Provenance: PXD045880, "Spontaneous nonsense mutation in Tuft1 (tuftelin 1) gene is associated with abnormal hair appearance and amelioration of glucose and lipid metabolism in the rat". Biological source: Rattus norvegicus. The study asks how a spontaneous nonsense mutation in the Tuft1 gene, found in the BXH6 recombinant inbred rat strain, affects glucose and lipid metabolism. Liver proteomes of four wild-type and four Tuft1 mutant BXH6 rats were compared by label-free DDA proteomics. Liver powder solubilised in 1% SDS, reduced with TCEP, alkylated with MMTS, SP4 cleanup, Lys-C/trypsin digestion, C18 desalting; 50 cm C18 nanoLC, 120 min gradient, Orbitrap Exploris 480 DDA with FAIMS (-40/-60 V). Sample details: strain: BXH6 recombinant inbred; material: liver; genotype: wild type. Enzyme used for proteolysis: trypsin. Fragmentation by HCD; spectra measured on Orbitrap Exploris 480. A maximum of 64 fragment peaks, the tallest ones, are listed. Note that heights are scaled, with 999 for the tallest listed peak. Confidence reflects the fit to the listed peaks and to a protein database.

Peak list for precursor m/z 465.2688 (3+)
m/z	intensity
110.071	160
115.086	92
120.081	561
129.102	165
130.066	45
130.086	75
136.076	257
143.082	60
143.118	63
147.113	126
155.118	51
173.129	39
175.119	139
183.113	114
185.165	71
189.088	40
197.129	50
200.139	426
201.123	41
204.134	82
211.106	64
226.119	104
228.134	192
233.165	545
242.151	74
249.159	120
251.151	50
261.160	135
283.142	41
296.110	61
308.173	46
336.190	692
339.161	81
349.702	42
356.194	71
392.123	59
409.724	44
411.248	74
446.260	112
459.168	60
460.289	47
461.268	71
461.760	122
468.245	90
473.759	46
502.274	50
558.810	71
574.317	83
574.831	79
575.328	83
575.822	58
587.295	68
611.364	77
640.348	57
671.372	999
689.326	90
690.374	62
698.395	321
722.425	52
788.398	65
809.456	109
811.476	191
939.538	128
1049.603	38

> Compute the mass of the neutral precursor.
The expression (m/z − 1.00728) × 3 evaluates to 1392.785 Da.

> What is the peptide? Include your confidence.
1. NLQVQISSIHVR	0.99

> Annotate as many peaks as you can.
175.119,y1
411.248,y3
611.364,y5
698.395,y6
349.702,y6++
811.476,y7
939.538,y8
228.134,b2
356.194,b3
461.268,y8-H2O++
461.760,y8-NH3++
574.831,y10-H2O++
575.328,y10-NH3++
211.106,b2-NH3
200.139,a2
110.071,imm. H

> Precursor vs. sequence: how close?
The error is +0.6 ppm, given a calculated m/z of 465.2685.

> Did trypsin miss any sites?
There are none.